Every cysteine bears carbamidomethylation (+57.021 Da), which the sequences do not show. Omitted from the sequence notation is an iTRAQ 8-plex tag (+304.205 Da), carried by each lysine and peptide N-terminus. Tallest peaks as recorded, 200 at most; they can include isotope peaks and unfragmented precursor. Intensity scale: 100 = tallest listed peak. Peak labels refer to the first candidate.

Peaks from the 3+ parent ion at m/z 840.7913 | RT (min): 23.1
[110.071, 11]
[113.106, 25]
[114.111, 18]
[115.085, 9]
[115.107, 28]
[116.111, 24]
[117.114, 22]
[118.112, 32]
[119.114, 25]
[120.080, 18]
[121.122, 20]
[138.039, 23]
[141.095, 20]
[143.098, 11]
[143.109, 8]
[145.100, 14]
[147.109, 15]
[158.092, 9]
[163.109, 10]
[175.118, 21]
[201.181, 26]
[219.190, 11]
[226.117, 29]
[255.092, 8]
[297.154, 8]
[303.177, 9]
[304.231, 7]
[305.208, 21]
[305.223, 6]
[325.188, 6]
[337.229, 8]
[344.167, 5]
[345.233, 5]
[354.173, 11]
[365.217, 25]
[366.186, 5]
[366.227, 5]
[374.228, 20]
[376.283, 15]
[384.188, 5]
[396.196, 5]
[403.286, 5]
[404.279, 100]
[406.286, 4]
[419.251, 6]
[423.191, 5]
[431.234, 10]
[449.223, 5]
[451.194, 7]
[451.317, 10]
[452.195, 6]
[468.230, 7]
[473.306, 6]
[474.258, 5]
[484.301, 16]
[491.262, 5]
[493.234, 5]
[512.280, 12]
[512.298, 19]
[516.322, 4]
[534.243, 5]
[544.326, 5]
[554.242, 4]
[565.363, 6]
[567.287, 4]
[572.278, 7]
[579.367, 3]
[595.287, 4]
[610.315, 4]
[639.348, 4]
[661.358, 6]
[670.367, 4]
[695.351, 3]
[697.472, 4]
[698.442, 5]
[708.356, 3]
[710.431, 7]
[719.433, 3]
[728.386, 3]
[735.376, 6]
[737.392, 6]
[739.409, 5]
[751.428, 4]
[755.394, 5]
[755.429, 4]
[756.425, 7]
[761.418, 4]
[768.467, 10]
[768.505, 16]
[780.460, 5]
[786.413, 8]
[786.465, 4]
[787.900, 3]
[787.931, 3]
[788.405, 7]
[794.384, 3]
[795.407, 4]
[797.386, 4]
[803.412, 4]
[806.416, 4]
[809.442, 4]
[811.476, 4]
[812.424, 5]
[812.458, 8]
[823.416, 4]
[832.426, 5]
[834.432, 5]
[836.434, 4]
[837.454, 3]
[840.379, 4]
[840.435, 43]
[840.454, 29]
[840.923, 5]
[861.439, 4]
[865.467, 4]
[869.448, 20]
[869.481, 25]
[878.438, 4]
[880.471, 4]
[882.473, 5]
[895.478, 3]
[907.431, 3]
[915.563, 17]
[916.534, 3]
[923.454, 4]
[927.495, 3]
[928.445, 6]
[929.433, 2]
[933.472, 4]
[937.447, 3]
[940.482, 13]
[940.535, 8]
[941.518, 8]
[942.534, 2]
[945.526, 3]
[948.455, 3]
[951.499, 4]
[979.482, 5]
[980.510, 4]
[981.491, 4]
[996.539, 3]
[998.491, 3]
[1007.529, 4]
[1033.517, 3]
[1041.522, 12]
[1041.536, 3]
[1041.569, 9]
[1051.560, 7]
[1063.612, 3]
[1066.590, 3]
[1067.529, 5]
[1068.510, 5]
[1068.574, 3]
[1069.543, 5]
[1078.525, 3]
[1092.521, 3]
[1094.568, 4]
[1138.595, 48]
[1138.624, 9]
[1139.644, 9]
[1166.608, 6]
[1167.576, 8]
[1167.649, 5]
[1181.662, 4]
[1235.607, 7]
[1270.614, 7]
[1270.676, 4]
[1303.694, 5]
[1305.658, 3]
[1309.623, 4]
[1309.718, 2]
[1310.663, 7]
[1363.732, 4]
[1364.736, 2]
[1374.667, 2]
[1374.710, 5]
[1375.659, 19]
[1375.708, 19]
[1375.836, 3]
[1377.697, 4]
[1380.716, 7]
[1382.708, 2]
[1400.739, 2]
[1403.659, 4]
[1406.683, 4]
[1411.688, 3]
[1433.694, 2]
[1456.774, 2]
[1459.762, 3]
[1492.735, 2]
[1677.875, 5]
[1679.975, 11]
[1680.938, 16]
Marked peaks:
175.118  y1 +R
303.177  y2 +Q
431.234  y3 +Q
544.326  y4 +I
812.424  y7 +GPN
869.448  y8 +G
940.482  y9 +A
1041.536  y10 +T
1138.595  y11 +P
1380.716  y14 +AGN
803.412  y16 2+ +PQ
404.279  b1 +V
768.505  b5
915.563  b6 +F
158.092  y1-NH3
795.407  y7-NH3
923.454  y9-NH3
512.280  y10-H2O 2+
1235.607  y12-NH3
376.283  a1
297.154  int PQA
325.188  int PNI
354.173  int PQAG
365.217  int PPVA
384.188  int NPTA
113.106  reporter ion
114.111  reporter ion
115.107  reporter ion
116.111  reporter ion
117.114  reporter ion
118.112  reporter ion
119.114  reporter ion
121.122  reporter ion
Peptide: VPPVAFPQAGNPTAGGPNIQQR, 0.99
Molecular formula: C105[13C]7H178N33[15N]O32
Calculated monoisotopic mass: 2519.3552 Da
Precursor mass error: -1.2 ppm
Share of listed intensity explained: 35%
Bonds covered: 13 of 21
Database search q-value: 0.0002
Order not fixed by the main ion series: P2-A5, P7-Q8, A9-N11, G16-N18

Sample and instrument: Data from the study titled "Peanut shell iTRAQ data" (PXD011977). Sampled organism(s): Arachis hypogaea. Sample conditions: run type: fraction series; material: shell; extract: high-pH reversed-phase peptide fraction; itraq channels: mixed treatment conditions. Proteins were proteolysed with trypsin. Analysis was carried out on TripleTOF 5600.